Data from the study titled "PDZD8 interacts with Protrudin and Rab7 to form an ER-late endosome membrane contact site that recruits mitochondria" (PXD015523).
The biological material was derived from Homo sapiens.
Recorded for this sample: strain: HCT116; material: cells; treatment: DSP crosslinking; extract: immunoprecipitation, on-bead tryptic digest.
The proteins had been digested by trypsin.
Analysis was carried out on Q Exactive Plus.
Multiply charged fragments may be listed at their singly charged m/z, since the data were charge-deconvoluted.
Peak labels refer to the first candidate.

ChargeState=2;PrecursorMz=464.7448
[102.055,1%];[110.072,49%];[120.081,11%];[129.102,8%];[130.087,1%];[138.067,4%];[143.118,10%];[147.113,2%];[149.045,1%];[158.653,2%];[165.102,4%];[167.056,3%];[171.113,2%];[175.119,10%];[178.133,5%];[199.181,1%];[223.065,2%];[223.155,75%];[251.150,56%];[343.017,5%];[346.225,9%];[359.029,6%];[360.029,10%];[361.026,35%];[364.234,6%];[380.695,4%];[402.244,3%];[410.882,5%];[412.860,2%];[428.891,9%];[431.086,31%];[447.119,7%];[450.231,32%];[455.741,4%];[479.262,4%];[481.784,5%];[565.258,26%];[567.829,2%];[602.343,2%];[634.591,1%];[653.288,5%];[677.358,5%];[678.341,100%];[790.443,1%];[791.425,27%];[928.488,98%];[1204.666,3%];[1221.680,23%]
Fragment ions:
175.12	y1+
450.23	y4+
565.26	y5+
678.34	y6+
791.43	y7+
251.15	b2+
364.23	b3+
479.26	b4+
346.23	b3-H2O+
223.16	a2+
455.74	p-H2O++
928.49	p+
110.07	imm. H
Best match: HIIN(+0.98)TSSR - 99%
PTMs: deamidation on N4 | Source protein: PDZ domain-containing protein 8 (PDZD8, Q8NEN9) | Residues: 937-944 | Protein's organism: Homo sapiens | Neutral mass: 927.475 Da | Residues the ladder does not order: T5-S7